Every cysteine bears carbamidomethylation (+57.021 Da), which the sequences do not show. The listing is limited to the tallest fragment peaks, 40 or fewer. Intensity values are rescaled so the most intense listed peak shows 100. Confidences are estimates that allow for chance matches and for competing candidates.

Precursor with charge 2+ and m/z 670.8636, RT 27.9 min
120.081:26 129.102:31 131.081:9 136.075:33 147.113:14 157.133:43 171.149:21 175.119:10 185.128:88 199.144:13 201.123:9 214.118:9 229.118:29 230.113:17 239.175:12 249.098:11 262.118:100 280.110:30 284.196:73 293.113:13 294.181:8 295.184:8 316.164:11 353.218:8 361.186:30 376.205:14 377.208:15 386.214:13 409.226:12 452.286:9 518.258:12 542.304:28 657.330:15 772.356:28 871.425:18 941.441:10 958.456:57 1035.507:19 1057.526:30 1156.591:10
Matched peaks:
- 230.113: y2
- 386.214: y3
- 542.304: y5
- 657.330: y6
- 772.356: y7
- 871.425: y8
- 958.456: y9
- 1057.526: y10
- 1156.591: y11
- 185.128: b2
- 284.196: b3
- 452.286: b5-H2O
- 157.133: a2
- 171.149: int. VV-CO
- 199.144: int. VV
Ranked matches:
* AIVVSVDDGVRPN	99%
Molecular formula: C57H97N17O20; Monoisotopic mass: 1339.7096 Da; Error: +2.3 ppm; Explained intensity: 49%; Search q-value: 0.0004; Precursor neutral mass: 1339.713 Da; Specificity: one end was not made by the enzyme

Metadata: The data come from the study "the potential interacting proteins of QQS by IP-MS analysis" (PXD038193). Biological source: Arabidopsis thaliana. Experimental condition: material: anthers; time: flower stage 12-15; genotype: QQS overexpression (35S:QQS-GFP); extract: anti-GFP immunoprecipitation. Protease used: trypsin. How were the spectra acquired? On LTQ, using HCD.